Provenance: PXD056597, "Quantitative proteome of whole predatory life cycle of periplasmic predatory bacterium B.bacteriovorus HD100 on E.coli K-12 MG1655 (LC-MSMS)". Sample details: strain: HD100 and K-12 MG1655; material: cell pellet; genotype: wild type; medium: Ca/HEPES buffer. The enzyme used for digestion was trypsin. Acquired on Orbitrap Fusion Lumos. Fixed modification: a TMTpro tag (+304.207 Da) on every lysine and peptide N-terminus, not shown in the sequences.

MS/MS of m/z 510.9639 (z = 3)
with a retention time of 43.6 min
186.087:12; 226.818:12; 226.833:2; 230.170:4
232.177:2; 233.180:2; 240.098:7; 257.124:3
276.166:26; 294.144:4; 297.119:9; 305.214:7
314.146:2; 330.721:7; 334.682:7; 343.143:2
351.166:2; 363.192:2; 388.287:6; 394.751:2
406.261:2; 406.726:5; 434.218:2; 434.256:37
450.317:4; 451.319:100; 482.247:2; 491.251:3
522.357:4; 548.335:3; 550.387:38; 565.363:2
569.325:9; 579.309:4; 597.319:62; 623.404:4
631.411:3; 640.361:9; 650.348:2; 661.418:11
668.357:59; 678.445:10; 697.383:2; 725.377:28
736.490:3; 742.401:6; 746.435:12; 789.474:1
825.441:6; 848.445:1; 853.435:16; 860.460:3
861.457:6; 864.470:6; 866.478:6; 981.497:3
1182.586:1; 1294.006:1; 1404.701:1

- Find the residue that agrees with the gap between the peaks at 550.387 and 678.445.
  The gap equals 128.058 and corresponds to glutamine (Q), which has a residue mass of 128.059.

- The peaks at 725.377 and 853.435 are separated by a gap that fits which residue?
  A residue mass of 128.059, that of glutamine (Q), matches the observed gap of 128.058.

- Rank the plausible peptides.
  EYAGQQVK - confident, 99%

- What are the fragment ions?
  186.087,int GQ
257.124,int QQ
305.214,intact tag
314.146,int GQQ
406.261,a1
434.256,b1
451.319,y1
550.387,y2
569.325,a2
579.309,b2-H2O
597.319,b2
640.361,a3
650.348,b3-H2O
661.418,y3-NH3
668.357,b3
678.445,y3
697.383,a4
725.377,b4
789.474,y4-NH3
825.441,a5
853.435,b5
981.497,b6

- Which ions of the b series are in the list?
  b1, b2, b3, b4, b5 and b6.

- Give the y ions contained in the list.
  y1, y2 and y3.

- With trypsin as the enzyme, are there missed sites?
  Zero missed sites.

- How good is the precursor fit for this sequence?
  Compared with the calculated m/z (510.9639), the error amounts to 0.0 ppm.